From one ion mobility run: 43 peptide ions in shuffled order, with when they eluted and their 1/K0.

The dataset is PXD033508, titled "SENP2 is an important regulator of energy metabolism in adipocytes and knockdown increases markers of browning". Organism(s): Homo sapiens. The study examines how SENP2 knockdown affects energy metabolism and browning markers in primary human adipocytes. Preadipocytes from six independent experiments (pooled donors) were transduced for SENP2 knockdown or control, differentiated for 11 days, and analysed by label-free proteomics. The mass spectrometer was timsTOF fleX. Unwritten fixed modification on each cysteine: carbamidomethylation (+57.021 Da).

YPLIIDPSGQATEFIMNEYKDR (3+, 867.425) RT 69.8 min; 1/K0 = 1.046
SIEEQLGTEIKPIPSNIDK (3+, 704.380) RT 38.1 min; 1/K0 = 0.858
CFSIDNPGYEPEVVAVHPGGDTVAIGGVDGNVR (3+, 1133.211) RT 49.5 min; 1/K0 = 1.034
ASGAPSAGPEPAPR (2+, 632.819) RT 5.4 min; 1/K0 = 0.863
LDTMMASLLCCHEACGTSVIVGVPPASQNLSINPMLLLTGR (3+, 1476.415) RT 79.5 min; 1/K0 = 1.217
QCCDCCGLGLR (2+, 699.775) RT 13.4 min; 1/K0 = 0.943
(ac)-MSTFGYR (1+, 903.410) RT 33.7 min; 1/K0 = 1.079
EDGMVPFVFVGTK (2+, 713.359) RT 58.4 min; 1/K0 = 0.944
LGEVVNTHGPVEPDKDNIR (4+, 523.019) RT 13.5 min; 1/K0 = 0.835
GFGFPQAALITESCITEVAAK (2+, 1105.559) RT 74.9 min; 1/K0 = 1.237
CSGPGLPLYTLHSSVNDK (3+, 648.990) RT 34.3 min; 1/K0 = 0.929
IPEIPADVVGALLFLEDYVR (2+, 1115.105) RT 81.5 min; 1/K0 = 1.251
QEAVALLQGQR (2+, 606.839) RT 22.5 min; 1/K0 = 0.878
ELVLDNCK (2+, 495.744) RT 10.6 min; 1/K0 = 0.830
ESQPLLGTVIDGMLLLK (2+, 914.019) RT 80.3 min; 1/K0 = 1.126
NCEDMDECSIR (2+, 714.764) RT 7.8 min; 1/K0 = 0.936
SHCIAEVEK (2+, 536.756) RT 5.0 min; 1/K0 = 0.855
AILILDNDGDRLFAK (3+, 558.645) RT 48.5 min; 1/K0 = 0.829
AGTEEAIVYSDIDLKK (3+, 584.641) RT 31.5 min; 1/K0 = 0.854
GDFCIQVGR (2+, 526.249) RT 25.9 min; 1/K0 = 0.822
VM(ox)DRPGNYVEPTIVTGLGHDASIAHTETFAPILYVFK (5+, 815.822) RT 72.4 min; 1/K0 = 0.980
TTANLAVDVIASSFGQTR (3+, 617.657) RT 67.6 min; 1/K0 = 0.892
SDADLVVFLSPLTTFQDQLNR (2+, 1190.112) RT 80.2 min; 1/K0 = 1.263
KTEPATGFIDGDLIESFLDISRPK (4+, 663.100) RT 79.0 min; 1/K0 = 0.877
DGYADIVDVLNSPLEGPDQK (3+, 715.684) RT 69.2 min; 1/K0 = 0.910
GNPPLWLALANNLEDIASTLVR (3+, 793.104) RT 81.8 min; 1/K0 = 0.992
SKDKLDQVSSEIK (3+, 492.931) RT 8.3 min; 1/K0 = 0.776
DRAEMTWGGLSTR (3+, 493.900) RT 28.5 min; 1/K0 = 0.776
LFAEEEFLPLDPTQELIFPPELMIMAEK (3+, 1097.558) RT 80.8 min; 1/K0 = 1.091
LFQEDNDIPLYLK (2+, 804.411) RT 51.9 min; 1/K0 = 1.047
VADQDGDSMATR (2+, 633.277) RT 5.1 min; 1/K0 = 0.878
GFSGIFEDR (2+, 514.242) RT 36.5 min; 1/K0 = 0.842
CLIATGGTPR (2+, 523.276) RT 10.3 min; 1/K0 = 0.849
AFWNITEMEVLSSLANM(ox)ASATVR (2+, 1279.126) RT 80.1 min; 1/K0 = 1.310
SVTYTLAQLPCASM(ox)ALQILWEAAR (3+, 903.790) RT 80.3 min; 1/K0 = 1.014
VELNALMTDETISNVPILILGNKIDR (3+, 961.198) RT 79.1 min; 1/K0 = 1.147
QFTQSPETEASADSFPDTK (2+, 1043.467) RT 23.5 min; 1/K0 = 1.133
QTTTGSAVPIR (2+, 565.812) RT 6.6 min; 1/K0 = 0.847
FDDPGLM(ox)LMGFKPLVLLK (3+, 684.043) RT 78.2 min; 1/K0 = 0.966
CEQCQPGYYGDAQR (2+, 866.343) RT 7.2 min; 1/K0 = 1.018
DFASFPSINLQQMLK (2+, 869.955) RT 77.9 min; 1/K0 = 1.068
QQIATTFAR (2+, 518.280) RT 13.4 min; 1/K0 = 0.849
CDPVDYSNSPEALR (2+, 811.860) RT 21.6 min; 1/K0 = 1.022